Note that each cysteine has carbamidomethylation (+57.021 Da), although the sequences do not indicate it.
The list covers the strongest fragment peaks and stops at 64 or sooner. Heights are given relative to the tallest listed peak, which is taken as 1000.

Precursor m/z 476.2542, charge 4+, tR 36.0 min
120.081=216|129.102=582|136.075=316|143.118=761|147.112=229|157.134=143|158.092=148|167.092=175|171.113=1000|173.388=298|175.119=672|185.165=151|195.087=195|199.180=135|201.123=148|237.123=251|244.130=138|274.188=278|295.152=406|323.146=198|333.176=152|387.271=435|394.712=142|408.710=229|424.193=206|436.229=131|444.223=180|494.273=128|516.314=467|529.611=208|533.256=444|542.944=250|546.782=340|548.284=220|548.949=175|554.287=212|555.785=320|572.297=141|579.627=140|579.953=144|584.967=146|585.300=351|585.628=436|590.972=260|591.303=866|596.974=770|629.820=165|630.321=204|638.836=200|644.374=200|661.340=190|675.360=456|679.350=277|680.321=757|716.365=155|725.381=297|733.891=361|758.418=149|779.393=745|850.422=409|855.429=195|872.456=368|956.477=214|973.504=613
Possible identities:
1. LGAGHTAAIHTNNQELVR | 0.99
PTMs: none
Molecular formula: C80H132N28O26
Theoretical neutral mass: 1900.9868 Da
Error: +0.5 ppm
Cleavages seen: 14 of 17
Precursor neutral mass: 1900.988 Da
Residues whose order the peaks leave open: G4-H5, T6-A8
Peak assignments: 143.118 a2; 158.092 y1-NH3; 167.092 int. GH-CO; 171.113 b2; 175.119 y1; 195.087 int. GH; 244.130 int. TAA; 274.188 y2; 323.146 int. GAGH; 387.271 y3; 436.229 b5; 516.314 y4; 546.782 y9-H2O(2+); 554.287 y15(3+); 555.785 y9(2+); 596.974 y17(3+); 629.820 b13(2+); 630.321 b13(2+)+i; 638.836 y11-H2O(2+); 644.374 y5; 661.340 b8-H2O; 679.350 b8; 725.381 y13-NH3(2+); 733.891 y13(2+); 758.418 y6; 855.429 y7-NH3; 872.456 y7; 956.477 y8-NH3; 973.504 y8

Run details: Proteins were cut into peptides with trypsin. How were the spectra acquired? On Orbitrap Fusion, using HCD.